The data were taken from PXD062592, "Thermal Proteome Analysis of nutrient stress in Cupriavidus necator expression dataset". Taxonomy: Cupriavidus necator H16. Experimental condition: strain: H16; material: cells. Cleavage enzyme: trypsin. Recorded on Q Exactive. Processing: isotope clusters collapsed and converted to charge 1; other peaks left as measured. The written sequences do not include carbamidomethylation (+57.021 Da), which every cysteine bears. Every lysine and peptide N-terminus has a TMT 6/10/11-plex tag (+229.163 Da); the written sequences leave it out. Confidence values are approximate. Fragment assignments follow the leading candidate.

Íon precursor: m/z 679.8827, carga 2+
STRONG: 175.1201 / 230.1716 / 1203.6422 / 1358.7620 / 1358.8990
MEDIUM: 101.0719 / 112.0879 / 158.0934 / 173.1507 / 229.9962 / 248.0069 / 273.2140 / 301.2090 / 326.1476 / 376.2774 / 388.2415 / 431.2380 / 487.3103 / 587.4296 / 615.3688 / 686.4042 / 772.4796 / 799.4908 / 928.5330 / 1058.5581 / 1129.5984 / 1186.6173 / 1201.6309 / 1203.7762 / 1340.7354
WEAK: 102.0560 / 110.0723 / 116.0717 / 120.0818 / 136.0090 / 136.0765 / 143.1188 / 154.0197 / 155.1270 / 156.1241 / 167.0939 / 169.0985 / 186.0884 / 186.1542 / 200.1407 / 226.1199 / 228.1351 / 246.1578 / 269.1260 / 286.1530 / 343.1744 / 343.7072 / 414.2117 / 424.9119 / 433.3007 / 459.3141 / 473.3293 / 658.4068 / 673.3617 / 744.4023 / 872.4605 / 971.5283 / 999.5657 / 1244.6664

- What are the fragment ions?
  y1+ = 175.1201 | y4+ = 431.2380 | y6+ = 673.3617 | y7+ = 744.4023 | y8+ = 872.4605 | y9+ = 971.5283 | y10+ = 1058.5581 | b1+ = 301.2090 | b2+ = 388.2415 | b3+ = 487.3103 | b4+ = 615.3688 | b5+ = 686.4042 | b6+ = 799.4908 | b7+ = 928.5330 | b8+ = 999.5657 | y1-NH3+ = 158.0934 | y2-NH3+ = 286.1530 | y3-NH3+ = 343.1744 | y4-NH3+ = 414.2117 | a1+ = 273.2140 | a3+ = 459.3141 | a5+ = 658.4068 | precursor+ = 1358.7620 | Q immonium = 101.0719 | E immonium = 102.0560 | R-NH3 immonium = 112.0879 | whole tag = 230.1716

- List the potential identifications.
  #1 ASVQALEAGQR | 99%

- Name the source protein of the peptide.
  Glutathione-binding protein GsiB (gsiB, A0AAE5ZDG5), residues 382 to 392; the same sequence is also encoded elsewhere (other genes: 1).